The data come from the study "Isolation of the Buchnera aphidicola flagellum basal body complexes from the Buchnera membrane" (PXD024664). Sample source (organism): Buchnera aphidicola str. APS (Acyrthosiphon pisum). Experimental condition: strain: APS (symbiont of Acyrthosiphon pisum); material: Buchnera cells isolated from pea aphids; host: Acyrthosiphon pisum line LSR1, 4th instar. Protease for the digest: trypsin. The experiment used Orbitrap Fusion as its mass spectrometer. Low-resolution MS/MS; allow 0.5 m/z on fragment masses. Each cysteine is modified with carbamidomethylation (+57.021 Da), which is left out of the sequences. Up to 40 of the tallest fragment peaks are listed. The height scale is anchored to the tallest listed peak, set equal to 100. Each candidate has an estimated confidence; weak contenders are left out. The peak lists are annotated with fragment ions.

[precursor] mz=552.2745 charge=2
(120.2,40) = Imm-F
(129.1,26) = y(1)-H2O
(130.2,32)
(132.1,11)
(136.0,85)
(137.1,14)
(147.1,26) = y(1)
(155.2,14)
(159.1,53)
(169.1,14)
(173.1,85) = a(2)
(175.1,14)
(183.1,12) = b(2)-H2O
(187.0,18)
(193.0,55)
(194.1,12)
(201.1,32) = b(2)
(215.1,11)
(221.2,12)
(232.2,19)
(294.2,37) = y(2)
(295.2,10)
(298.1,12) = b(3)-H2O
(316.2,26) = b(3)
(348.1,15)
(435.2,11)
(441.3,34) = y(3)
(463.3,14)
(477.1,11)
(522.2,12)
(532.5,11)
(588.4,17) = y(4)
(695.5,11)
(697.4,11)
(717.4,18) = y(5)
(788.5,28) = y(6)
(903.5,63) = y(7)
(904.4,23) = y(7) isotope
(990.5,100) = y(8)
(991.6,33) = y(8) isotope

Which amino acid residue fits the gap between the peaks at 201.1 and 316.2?
A difference of 115.1 is observed; it matches aspartate (D), residue mass 115.0.

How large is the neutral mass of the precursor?
1102.534 Da = 2 × (m/z − 1.00728).

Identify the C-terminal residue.
Lysine [K].

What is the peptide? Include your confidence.
LSDAEFFFK
ID confidence: 0.99

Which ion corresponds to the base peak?
m/z 990.5: y(8), the last 8 residues (SDAEFFFK), charge 1+.